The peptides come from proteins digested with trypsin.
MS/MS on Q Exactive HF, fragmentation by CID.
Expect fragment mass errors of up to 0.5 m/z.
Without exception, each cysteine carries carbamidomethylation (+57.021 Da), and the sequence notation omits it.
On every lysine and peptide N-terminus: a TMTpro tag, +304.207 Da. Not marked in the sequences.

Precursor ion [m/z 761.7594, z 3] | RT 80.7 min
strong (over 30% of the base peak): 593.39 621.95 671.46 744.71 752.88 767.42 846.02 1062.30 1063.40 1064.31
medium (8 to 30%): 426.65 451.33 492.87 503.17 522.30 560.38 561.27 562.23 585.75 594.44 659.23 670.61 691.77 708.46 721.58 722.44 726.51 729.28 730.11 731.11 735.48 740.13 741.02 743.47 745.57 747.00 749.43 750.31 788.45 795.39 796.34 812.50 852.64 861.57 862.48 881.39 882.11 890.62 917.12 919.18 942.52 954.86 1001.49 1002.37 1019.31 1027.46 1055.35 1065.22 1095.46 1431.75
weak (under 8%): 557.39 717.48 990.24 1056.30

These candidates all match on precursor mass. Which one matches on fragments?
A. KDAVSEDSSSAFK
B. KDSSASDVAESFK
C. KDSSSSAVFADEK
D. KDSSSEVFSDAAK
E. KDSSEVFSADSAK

Answer: D
The counts of b and y ions that match are 5 for A, 8 for B, 8 for C, 18 for D and 10 for E.

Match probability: 0.99
Labelled peaks:
| m/z | ion |
|---|---|
| 451.33 | y1 |
| 522.30 | y2 |
| 557.39 | b5²⁺ |
| 585.75 | y8²⁺ |
| 593.39 | y3 |
| 594.44 | y3+i |
| 621.95 | b6²⁺ |
| 671.46 | b7²⁺ |
| 708.46 | y4 |
| 744.71 | b8²⁺ |
| 788.45 | b9²⁺ |
| 795.39 | y5 |
| 796.34 | y5+i |
| 846.02 | b10²⁺ |
| 852.64 | b2 |
| 881.39 | b11²⁺ |
| 917.12 | b12²⁺ |
| 942.52 | y6 |
| 1431.75 | y11 |